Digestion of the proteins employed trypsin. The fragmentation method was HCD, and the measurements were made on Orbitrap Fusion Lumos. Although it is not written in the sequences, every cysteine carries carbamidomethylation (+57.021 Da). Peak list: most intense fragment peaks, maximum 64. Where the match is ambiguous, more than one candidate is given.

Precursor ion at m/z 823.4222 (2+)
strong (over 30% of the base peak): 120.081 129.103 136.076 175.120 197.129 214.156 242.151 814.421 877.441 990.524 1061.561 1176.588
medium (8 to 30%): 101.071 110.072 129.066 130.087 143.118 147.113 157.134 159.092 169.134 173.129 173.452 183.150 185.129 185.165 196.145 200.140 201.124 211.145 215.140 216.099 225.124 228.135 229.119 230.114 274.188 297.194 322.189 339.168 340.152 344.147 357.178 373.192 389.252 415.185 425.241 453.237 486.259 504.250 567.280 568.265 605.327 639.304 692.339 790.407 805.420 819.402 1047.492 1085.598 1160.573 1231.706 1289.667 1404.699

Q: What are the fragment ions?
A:
175.12 y1+
389.25 y3+
605.33 y5+
790.41 y7+
877.44 y8+
990.52 y9+
1061.56 y10+
1176.59 y11+
1289.67 y12+
1404.70 y13+
242.15 b2+
357.18 b3+
225.12 b2-NH3+
339.17 b3-H2O+
340.15 b3-NH3+
453.24 b4-NH3+
567.28 b5-H2O+
568.27 b5-NH3+
639.30 b6-NH3+
101.07 a1+
214.16 a2+
814.42 parent-H2O++
157.13 int AI-CO
173.13 int IS-CO
185.13 int AI
197.13 int TL-H2O
201.12 int IS
215.14 int TL
229.12 int ID
344.15 int DLD
415.19 int DLDA

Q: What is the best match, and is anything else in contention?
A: QIDLDAISNATDTLR
Match confidence: 0.99
Also possible: n/a

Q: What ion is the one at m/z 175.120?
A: mz=175.120; ion=y1+; description=the last residue (R), charge 1+

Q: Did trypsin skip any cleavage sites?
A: None were missed.

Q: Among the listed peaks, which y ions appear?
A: y1, y3, y5, y7, y8, y9, y10, y11, y12 and y13.

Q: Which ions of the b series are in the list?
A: b2 and b3.